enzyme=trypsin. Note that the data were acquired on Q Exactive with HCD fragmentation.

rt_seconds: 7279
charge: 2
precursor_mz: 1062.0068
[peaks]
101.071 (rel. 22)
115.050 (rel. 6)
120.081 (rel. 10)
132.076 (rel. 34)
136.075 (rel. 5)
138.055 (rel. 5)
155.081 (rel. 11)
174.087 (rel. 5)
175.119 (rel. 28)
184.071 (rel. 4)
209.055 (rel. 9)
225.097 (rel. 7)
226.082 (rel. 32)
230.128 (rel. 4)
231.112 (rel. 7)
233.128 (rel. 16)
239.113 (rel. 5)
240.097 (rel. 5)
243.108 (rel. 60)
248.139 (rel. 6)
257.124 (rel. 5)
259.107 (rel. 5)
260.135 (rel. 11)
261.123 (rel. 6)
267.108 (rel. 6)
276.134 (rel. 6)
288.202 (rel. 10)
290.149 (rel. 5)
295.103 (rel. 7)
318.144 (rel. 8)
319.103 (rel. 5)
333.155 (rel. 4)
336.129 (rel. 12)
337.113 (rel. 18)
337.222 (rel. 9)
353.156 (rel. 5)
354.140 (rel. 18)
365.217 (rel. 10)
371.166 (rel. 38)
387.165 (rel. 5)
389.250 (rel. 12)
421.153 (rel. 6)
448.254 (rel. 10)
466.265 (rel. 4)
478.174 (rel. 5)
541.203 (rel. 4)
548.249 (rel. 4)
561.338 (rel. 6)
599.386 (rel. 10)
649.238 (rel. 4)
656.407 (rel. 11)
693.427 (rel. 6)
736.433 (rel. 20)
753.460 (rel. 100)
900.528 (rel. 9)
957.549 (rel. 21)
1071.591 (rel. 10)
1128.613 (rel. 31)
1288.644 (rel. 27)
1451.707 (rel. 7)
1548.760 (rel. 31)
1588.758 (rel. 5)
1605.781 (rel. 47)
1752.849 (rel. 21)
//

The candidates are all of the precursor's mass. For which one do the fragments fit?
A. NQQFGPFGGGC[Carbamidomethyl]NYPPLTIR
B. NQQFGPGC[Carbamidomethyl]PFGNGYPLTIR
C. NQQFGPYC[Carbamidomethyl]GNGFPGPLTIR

C.

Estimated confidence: confident, 99%
Explained peaks:
imm Q	101.07
imm F	120.08
imm Y	136.08
internal GP	155.08
y1	175.12
b2-H2O	225.10
b2-NH3	226.08
internal PY-CO	233.13
b2	243.11
internal QF-CO	248.14
internal QQ	257.12
internal PY	261.12
internal QF	276.13
y2	288.20
internal GPY	318.14
internal QFG	333.16
b3-H2O	353.16
b3-NH3	354.14
internal PGPL	365.22
b3	371.17
y3	389.25
internal PYC[Carbamidomethyl]	421.15
internal PGPLT	466.27
internal GPYC[Carbamidomethyl]	478.17
y5	599.39
internal PYC[Carbamidomethyl]GNG	649.24
y6	656.41
y7-NH3	736.43
y7	753.46
y8	900.53
y9	957.55
y10	1071.59
y11	1128.61
y12	1288.64
y13	1451.71
y14	1548.76
y15-NH3	1588.76
y15	1605.78
y16	1752.85